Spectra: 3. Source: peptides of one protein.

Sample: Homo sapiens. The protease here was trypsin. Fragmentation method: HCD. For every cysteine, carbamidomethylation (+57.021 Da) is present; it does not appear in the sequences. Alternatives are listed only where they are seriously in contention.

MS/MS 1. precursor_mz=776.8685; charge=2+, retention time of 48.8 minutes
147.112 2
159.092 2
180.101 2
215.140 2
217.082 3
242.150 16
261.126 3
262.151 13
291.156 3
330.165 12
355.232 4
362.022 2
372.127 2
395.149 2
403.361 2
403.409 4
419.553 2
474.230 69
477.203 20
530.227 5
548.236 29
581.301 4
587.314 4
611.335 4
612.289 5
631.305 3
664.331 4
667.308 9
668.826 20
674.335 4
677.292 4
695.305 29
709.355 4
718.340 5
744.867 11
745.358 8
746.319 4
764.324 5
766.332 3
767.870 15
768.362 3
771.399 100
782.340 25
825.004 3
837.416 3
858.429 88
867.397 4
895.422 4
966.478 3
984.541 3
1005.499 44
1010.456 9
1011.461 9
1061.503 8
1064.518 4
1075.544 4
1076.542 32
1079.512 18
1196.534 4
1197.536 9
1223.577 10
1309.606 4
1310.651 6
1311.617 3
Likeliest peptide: TDLM[Oxidation]AFSPSLPDSR, probability 99%
Ion assignments:
147.112 2 n/a
159.092 2 n/a
180.101 2 n/a
215.140 2 n/a
217.082 3 b_2
242.150 16 n/a
261.126 3 int. LM[Oxidation]
262.151 13 y_2
291.156 3 n/a
330.165 12 b_3
355.232 4 n/a
362.022 2 n/a
372.127 2 n/a
395.149 2 n/a
403.361 2 n/a
403.409 4 n/a
419.553 2 n/a
474.230 69 y_4
477.203 20 b_4
530.227 5 b_5-H2O
548.236 29 b_5
581.301 4 n/a
587.314 4 y_5
611.335 4 n/a
612.289 5 y_11++
631.305 3 b_6-CH4SO
664.331 4 n/a
667.308 9 a_6
668.826 20 y_12++
674.335 4 n/a
677.292 4 b_6-H2O
695.305 29 b_6
709.355 4 n/a
718.340 5 b_7-CH4SO
744.867 11 prec-CH4SO++
745.358 8 n/a
746.319 4 n/a
764.324 5 b_7-H2O
766.332 3 n/a
767.870 15 prec-H2O++
768.362 3 prec-NH3++
771.399 100 y_7
782.340 25 b_7
825.004 3 n/a
837.416 3 n/a
858.429 88 y_8
867.397 4 n/a
895.422 4 n/a
966.478 3 n/a
984.541 3 n/a
1005.499 44 y_9
1010.456 9 n/a
1011.461 9 n/a
1061.503 8 b_10-H2O
1064.518 4 n/a
1075.544 4 n/a
1076.542 32 y_10
1079.512 18 b_10
1196.534 4 n/a
1197.536 9 n/a
1223.577 10 y_11
1309.606 4 n/a
1310.651 6 n/a
1311.617 3 n/a

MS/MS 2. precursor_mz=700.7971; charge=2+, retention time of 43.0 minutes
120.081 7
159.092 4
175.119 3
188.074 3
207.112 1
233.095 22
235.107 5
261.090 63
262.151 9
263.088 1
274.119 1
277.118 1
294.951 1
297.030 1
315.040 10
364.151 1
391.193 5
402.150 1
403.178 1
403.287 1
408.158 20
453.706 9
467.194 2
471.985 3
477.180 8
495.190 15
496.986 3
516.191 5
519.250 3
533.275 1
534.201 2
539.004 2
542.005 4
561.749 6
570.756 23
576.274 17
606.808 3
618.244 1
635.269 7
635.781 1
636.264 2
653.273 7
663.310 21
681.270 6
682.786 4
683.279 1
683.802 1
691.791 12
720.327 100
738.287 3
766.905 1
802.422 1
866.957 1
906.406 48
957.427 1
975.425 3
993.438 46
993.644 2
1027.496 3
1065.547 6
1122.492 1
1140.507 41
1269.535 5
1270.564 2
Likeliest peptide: MEFSWGSGQESR, probability 99%
Ion assignments:
120.081 7 immonium F
159.092 4 immonium W
175.119 3 y_1
188.074 3 n/a
207.112 1 int. FS-CO
233.095 22 a_2
235.107 5 int. FS
261.090 63 b_2
262.151 9 y_2
263.088 1 n/a
274.119 1 int. SW
277.118 1 int. EF
294.951 1 n/a
297.030 1 n/a
315.040 10 n/a
364.151 1 int. EFS
391.193 5 y_3
402.150 1 n/a
403.178 1 n/a
403.287 1 n/a
408.158 20 b_3
453.706 9 y_8++
467.194 2 a_4
471.985 3 n/a
477.180 8 b_4-H2O
495.190 15 b_4
496.986 3 n/a
516.191 5 n/a
519.250 3 y_4
533.275 1 n/a
534.201 2 n/a
539.004 2 n/a
542.005 4 n/a
561.749 6 y_10-H2O++
570.756 23 y_10++
576.274 17 y_5
606.808 3 n/a
618.244 1 n/a
635.269 7 n/a
635.781 1 n/a
636.264 2 n/a
653.273 7 a_5
663.310 21 y_6
681.270 6 b_5
682.786 4 n/a
683.279 1 n/a
683.802 1 n/a
691.791 12 prec-H2O++
720.327 100 y_7
738.287 3 b_6
766.905 1 n/a
802.422 1 n/a
866.957 1 n/a
906.406 48 y_8
957.427 1 n/a
975.425 3 y_9-H2O
993.438 46 y_9
993.644 2 n/a
1027.496 3 n/a
1065.547 6 n/a
1122.492 1 y_10-H2O
1140.507 41 y_10
1269.535 5 n/a
1270.564 2 n/a

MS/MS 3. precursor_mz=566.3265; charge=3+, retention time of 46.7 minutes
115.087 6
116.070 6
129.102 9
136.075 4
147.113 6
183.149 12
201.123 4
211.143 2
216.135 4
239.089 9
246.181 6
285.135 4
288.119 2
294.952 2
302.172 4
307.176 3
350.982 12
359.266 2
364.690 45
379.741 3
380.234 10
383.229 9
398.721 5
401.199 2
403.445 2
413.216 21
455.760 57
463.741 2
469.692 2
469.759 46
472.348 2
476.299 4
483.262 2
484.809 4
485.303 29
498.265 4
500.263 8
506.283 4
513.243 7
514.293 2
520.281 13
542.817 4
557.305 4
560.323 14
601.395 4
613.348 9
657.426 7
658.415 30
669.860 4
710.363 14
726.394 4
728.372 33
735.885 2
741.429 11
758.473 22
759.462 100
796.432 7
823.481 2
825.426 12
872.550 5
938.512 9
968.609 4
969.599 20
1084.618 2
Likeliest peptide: SKFHIDPITGQ[Deamidated]IIVK, probability 99%
Ion assignments:
115.087 6 n/a
116.070 6 n/a
129.102 9 y_1-H2O
136.075 4 n/a
147.113 6 y_1
183.149 12 int. PI-CO
201.123 4 n/a
211.143 2 int. PI
216.135 4 b_2
239.089 9 n/a
246.181 6 y_2
285.135 4 int. FH
288.119 2 int. TGQ[Deamidated]
294.952 2 n/a
302.172 4 n/a
307.176 3 b_5++
350.982 12 n/a
359.266 2 y_3
364.690 45 b_6++
379.741 3 n/a
380.234 10 y_7++
383.229 9 n/a
398.721 5 n/a
401.199 2 n/a
403.445 2 n/a
413.216 21 b_7++
455.760 57 n/a
463.741 2 n/a
469.692 2 n/a
469.759 46 b_8++
472.348 2 y_4
476.299 4 y_9-H2O++
483.262 2 n/a
484.809 4 n/a
485.303 29 y_9++
498.265 4 n/a
500.263 8 b_4
506.283 4 n/a
513.243 7 int. FHID
514.293 2 n/a
520.281 13 b_9++
542.817 4 y_10++
557.305 4 n/a
560.323 14 prec-H2O+++
601.395 4 y_5
613.348 9 b_5
657.426 7 n/a
658.415 30 y_6
669.860 4 b_12++
710.363 14 b_6-H2O
726.394 4 b_13++
728.372 33 b_6
735.885 2 n/a
741.429 11 y_13++
758.473 22 n/a
759.462 100 y_7
796.432 7 n/a
823.481 2 n/a
825.426 12 b_7
872.550 5 y_8
938.512 9 b_8
968.609 4 n/a
969.599 20 y_9
1084.618 2 y_10

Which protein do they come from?
Protocadherin alpha-4 (PCDHA4, Q9UN74).

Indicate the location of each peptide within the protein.
MEFSWGSGQESR (1-12), SKFHIDPITGQIIVK (291-305), TDLMAFSPSLPDSR (767-780).

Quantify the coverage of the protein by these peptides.
The peptides cover 41 of the 947 residues, i.e. 4%.